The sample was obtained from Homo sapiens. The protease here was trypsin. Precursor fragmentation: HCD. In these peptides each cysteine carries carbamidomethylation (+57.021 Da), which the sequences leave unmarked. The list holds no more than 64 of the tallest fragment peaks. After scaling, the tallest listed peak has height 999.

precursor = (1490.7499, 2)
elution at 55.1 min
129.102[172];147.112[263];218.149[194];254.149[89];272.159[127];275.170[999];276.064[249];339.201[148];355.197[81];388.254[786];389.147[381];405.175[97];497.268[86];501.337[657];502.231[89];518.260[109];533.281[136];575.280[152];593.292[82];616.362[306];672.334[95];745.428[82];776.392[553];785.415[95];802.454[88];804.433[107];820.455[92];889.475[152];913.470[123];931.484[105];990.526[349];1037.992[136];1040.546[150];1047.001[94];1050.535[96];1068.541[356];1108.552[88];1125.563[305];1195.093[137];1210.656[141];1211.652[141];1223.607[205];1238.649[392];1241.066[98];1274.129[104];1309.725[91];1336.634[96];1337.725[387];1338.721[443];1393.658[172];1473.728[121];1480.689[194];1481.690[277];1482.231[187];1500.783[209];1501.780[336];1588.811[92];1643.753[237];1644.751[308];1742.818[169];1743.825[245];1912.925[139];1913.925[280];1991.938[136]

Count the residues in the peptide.
The peptide is 29 residues long.

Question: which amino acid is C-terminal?
The residue is lysine (K).

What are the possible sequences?
#1 IGTYTGPLQHGIVYSGGSSDTICDLLGAK: 0.99

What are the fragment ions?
{"129.102": "y1-H2O", "147.112": "y1", "218.149": "y2", "254.149": "b3-H2O", "272.159": "b3", "275.170": "y3", "276.064": "internal CD", "339.201": "internal PLQ", "388.254": "y4", "389.147": "internal ICD", "501.337": "y5", "502.231": "internal ICDL", "518.260": "b5-H2O", "533.281": "internal PLQHG", "575.280": "b6-H2O", "593.292": "b6", "616.362": "y6", "672.334": "b7-H2O", "776.392": "y7", "785.415": "b8-H2O", "889.475": "y8", "913.470": "b9-H2O", "931.484": "b9", "990.526": "y9", "1037.992": "b21-NH3^2", "1040.546": "a10", "1050.535": "b10-H2O", "1068.541": "b10", "1125.563": "b11", "1210.656": "a12", "1211.652": "a12 isotope", "1238.649": "b12", "1309.725": "a13", "1336.634": "y13", "1337.725": "b13", "1338.721": "b13 isotope", "1393.658": "y14", "1480.689": "y15", "1481.690": "y15 isotope", "1482.231": "p-NH3^2", "1500.783": "b14", "1501.780": "b14 isotope", "1643.753": "y16", "1644.751": "y16 isotope", "1742.818": "y17", "1743.825": "y17 isotope", "1912.925": "y19", "1913.925": "y19 isotope"}

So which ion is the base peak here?
At m/z 275.170 the ion is y3, which denotes the last 3 residues (GAK), charge 1+.